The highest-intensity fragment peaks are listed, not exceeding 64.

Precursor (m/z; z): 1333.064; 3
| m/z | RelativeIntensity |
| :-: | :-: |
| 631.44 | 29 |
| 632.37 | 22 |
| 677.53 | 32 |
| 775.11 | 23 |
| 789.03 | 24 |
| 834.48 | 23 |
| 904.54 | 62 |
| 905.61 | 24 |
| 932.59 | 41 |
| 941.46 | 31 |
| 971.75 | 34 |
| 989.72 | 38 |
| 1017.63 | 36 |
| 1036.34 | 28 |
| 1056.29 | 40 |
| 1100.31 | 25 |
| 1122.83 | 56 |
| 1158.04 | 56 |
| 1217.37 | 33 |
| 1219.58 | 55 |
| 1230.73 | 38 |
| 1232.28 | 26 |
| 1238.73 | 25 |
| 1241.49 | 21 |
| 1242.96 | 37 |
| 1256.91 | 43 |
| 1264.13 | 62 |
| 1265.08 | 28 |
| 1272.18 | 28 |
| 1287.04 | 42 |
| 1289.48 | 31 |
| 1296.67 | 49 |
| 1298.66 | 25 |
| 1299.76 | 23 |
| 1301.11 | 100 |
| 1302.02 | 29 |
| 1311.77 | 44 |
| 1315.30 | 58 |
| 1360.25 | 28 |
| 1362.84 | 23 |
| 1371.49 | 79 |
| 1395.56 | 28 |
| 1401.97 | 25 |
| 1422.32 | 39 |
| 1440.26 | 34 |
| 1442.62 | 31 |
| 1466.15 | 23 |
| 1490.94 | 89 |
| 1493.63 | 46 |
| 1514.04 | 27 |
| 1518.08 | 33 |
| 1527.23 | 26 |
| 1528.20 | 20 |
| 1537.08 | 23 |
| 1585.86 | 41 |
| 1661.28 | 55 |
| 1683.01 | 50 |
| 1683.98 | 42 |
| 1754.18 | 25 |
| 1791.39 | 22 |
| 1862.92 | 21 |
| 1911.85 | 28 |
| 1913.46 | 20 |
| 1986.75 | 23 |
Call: (tmt)-QGFDLNIPGGEIDTSLK(tmt)APDVDVSVAGPDAALK(tmt) (prob. 0.90)
Theoretical neutral mass: 3996.1664 Da
Intensity explained: 39%
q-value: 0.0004
Protein match: AHNAK nucleoprotein (Ahnak, E9Q616)
Residues: 4820-4852
Ion assignments: {"631.44": "y4", "677.53": "b4", "904.54": "b6", "905.61": "b6 iso1", "971.75": "y8", "1017.63": "b7", "1056.29": "y17++", "1122.83": "b17++", "1158.04": "b18++ or y10", "1238.73": "y11-H2O", "1256.91": "y11", "1264.13": "y21++ or b20++", "1371.49": "b22++", "1442.62": "y25++", "1490.94": "y26++", "1514.04": "b25++", "1585.86": "y14 or b13", "1661.28": "y29++", "1683.01": "y15", "1754.18": "y16"}

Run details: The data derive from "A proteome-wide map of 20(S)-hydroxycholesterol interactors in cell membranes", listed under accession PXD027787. The sample originates from Mus musculus. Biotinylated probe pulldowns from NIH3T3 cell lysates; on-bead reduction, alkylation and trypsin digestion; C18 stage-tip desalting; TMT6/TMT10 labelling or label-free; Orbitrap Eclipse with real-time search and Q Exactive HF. Conditions of this sample: strain: NIH3T3; material: cell lysate; extract: biotinylated 20(S)-hydroxycholesterol probe pulldown; method: TMT10plex labelling, real-time search. Proteolysis: trypsin. The technique used to fragment the peptides was CID. Fragment tolerance: 0.5 m/z.